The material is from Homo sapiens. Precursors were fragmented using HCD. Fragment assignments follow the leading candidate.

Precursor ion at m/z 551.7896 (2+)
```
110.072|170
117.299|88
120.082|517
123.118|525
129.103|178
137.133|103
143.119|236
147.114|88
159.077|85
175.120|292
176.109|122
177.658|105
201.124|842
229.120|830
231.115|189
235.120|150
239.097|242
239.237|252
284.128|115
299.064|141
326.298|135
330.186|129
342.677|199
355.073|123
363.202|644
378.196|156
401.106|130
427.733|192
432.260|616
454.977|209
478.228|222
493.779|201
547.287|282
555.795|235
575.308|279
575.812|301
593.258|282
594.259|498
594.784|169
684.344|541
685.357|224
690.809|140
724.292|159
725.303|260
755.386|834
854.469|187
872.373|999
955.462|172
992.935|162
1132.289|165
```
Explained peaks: y1 175.12; y4 432.26; y5 547.29; y6 684.34; y6++ 342.68; y7 755.39; y7++ 378.20; y8++ 427.73; b2-H2O 231.12; b3-H2O 330.19; immonium H 110.07; immonium F 120.08
Possible peptides:
  FTVAHDVSAR, probability 0.99
Mods: none | Elemental formula: C48H75N15O15 | Precursor error: +7.2 ppm | Explained intensity: 29% | Bond coverage: 6 of 9 | Observed mass: 1101.565 Da